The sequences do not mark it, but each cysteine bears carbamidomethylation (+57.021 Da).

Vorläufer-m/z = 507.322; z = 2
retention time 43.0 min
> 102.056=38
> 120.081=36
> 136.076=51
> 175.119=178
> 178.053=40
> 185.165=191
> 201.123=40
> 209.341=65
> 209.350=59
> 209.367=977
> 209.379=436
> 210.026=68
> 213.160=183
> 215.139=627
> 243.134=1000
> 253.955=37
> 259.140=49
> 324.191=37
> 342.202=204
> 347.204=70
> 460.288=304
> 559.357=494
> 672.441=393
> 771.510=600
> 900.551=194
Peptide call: IEVIVLATR (prob. 0.99)
Chemical formula: C46H84N12O13 | Matched intensity: 72% | Cleavages seen: 7 of 8 | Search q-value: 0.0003 | Observed mass: 1012.629 Da
Identified fragments:
| m/z | ion |
|---|---|
| 175.119 | y1 |
| 347.204 | y3 |
| 460.288 | y4 |
| 559.357 | y5 |
| 672.441 | y6 |
| 771.510 | y7 |
| 900.551 | y8 |
| 243.134 | b2 |
| 342.202 | b3 |
| 259.140 | y2-NH3 |
| 324.191 | b3-H2O |
| 215.139 | a2 |
| 185.165 | int. VI-CO |
| 213.160 | int. VI |
| 102.056 | imm. E |

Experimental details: Sample organism: Macrostomum lignano. The sample: strain: DV1; material: tail tissue; extract: deglycosylated. Peptides were produced with trypsin as the protease. MS/MS on Q Exactive, fragmentation by HCD.